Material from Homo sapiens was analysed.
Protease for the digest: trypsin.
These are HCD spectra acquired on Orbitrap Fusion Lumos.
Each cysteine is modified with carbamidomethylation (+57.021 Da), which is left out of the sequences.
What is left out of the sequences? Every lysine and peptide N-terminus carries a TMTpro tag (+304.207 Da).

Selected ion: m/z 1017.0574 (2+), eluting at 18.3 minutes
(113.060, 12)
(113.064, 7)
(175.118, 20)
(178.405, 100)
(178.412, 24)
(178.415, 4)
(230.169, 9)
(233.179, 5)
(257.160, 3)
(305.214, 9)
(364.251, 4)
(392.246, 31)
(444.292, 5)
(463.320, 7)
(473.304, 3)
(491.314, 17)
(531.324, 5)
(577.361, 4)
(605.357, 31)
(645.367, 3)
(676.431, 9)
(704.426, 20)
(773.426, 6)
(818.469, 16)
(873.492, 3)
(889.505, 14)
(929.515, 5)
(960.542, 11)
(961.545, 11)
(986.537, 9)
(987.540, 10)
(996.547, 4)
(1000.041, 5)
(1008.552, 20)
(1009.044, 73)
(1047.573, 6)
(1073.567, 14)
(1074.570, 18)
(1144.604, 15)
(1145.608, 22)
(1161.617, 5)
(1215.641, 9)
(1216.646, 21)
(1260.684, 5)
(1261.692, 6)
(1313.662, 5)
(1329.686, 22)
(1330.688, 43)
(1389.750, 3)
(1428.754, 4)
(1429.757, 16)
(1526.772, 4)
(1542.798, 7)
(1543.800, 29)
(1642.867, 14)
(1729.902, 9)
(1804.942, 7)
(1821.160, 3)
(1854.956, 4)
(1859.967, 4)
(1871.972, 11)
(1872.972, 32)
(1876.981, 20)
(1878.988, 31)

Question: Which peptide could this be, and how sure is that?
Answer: SVNVNAASGGVQNSGIVR
Chance of being right: 99%
Lower-ranked matches: none found

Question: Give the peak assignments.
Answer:
y1: 175.118
y2-NH3: 257.160
intact tag: 305.214
a1: 364.251
b1: 392.246
y4: 444.292
a2: 463.320
b2-H2O: 473.304
b2: 491.314
y5: 531.324
a3: 577.361
b3: 605.357
y6: 645.367
a4: 676.431
b4: 704.426
y7: 773.426
b5: 818.469
b6: 889.505
y9: 929.515
b7: 960.542
b7+i: 961.545
y10: 986.537
y10+i: 987.540
b8: 1047.573
y11: 1073.567
y11+i: 1074.570
y12: 1144.604
b10: 1161.617
y13: 1215.641
b11: 1260.684
b11+i: 1261.692
y14: 1329.686
y15: 1428.754
y16: 1542.798

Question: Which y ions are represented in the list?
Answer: y1, y4, y5, y6, y7, y9, y10, y11, y12, y13, y14, y15 and y16.